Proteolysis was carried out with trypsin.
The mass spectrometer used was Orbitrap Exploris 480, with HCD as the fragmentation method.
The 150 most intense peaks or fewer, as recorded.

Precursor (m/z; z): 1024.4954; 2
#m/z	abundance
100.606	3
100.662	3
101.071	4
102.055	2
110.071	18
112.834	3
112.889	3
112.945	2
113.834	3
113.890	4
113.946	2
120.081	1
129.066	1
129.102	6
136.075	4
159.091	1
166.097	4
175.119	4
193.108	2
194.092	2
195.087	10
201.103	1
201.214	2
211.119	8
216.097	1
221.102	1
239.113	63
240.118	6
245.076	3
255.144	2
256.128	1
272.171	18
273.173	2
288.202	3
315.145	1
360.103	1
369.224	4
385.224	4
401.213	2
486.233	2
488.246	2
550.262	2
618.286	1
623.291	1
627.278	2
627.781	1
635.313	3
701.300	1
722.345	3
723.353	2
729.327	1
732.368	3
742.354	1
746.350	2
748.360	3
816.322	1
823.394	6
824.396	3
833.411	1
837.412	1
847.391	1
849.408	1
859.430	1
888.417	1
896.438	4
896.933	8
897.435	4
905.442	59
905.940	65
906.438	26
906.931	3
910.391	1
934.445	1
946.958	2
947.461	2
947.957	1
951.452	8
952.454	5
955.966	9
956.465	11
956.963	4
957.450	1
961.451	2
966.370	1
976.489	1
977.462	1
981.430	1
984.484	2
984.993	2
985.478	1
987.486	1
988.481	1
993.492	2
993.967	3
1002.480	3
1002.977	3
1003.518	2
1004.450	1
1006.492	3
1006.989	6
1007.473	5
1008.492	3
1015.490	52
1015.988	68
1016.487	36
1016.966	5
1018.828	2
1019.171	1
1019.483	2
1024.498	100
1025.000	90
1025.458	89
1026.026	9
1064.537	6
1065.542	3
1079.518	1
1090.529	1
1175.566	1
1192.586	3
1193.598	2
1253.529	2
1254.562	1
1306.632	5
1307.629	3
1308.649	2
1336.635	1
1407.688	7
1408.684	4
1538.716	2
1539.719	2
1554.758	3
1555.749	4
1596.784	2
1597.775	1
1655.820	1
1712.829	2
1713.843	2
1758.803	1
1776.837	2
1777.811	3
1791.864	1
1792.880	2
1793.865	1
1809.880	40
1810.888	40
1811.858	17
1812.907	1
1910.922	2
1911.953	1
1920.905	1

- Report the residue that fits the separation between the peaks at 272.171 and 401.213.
  That is a gap of 129.042, so it matches glutamate (E) (residue mass 129.043).

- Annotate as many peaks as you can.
  175.119 [y1 +R]; 272.171 [y2 +P]; 401.213 [y3 +E]; 488.246 [y4 +S]; 635.313 [y5 +F]; 722.345 [y6 +S]; 823.394 [y7 +T]; 951.452 [y8 +Q]; 1064.537 [y9 +L]; 1192.586 [y10 +Q]; 1306.632 [y11 +N]; 1407.688 [y12 +T]; 1554.758 [y13 +F]; 1655.820 [y14 +T]; 1712.829 [y15 +G]; 1809.880 [y16 +P]; 905.442 [y16^2]; 1910.922 [y17 +T]; 955.966 [y17^2]; 239.113 [b2 +HT]; 742.354 [b7]; 1776.837 [b16]; 255.144 [y2-NH3]; 618.286 [y5-NH3]; 1175.566 [y10-NH3]; 1791.864 [y16-H2O]; 896.438 [y16-H2O^2]; 896.933 [y16-NH3^2]; 946.958 [y17-H2O^2]; 947.461 [y17-NH3^2]; 221.102 [b2-H2O]; 623.291 [b6-H2O]; 1079.518 [b10-H2O]; 1308.649 [b12-H2O]; 1758.803 [b16-H2O]; 211.119 [a2]; 1015.490 [precursor-H2O^2]; 1024.498 [precursor^2]; 216.097 [TN internal]; 256.128 [TPG internal]; 101.071 [Q immonium]; 102.055 [E immonium]; 110.071 [H immonium]; 120.081 [F immonium]; 240.118 [b2 iso1]; 273.173 [y2 iso1]; 723.353 [y6 iso1]; 824.396 [y7 iso1]; 897.435 [y16-NH3^2 iso1]; 905.940 [y16^2 iso1]; 906.438 [y16^2 iso2]; 947.957 [y17-NH3^2 iso1]; 952.454 [y8 iso1]; 956.465 [y17^2 iso1]; 956.963 [y17^2 iso2]; 1015.988 [precursor-H2O^2 iso1]; 1016.487 [precursor-H2O^2 iso2]; 1025.000 [precursor^2 iso1]; 1065.542 [y9 iso1]; 1193.598 [y10 iso1]; 1307.629 [y11 iso1]; 1408.684 [y12 iso1]; 1555.749 [y13 iso1]; 1713.843 [y15 iso1]; 1792.880 [y16-H2O iso1]; 1810.888 [y16 iso1]

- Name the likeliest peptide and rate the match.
  HTPGTFTNQLQTSFSEPR - 99%

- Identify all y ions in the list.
  y1, y2, y3, y4, y5, y6, y7, y8, y9, y10, y11, y12, y13, y14, y15, y16 and y17.

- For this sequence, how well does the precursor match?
  The error is +0.2 ppm relative to the theoretical m/z of 1024.4952.

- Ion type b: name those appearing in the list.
  b2, b7 and b16.